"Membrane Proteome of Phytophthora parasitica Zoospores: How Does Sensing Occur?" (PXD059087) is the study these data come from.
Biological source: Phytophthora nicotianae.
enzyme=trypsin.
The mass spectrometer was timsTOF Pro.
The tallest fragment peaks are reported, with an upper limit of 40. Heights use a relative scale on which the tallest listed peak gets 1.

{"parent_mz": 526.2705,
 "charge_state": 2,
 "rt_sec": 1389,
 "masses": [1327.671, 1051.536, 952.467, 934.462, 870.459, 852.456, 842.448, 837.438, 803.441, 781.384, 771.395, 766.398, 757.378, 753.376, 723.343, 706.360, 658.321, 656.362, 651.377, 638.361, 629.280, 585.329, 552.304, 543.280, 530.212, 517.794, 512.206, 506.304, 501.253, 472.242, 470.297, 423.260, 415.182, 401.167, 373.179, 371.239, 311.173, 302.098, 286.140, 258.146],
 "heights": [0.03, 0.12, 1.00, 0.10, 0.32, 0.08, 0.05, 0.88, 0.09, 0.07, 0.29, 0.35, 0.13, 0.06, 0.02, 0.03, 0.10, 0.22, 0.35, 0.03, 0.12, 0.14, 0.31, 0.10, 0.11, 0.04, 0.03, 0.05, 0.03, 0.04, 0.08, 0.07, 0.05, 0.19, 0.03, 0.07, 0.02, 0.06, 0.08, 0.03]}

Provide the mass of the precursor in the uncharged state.
1050.526 Da, calculated as (m/z − 1.00728) × 2.

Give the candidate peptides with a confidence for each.
VDADVEKLY
Match probability: 99%

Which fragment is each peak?
y8 (952.47); y7 (837.44); y6 (766.40); y5 (651.38); b8 (870.46); y4 (552.30); b4 (401.17); b7 (757.38); b6 (629.28); precursor (1051.54); y8-H2O (934.46); b8-H2O (852.46); b3 (286.14); int(VEKL) (470.30); y3 (423.26); int(DAD) (302.10); int(ADVE) (415.18); int(DVEK) (472.24); a3 (258.15)

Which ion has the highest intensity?
That's y8 at m/z 952.467, in other words the last 8 residues (DADVEKLY), charge 1+.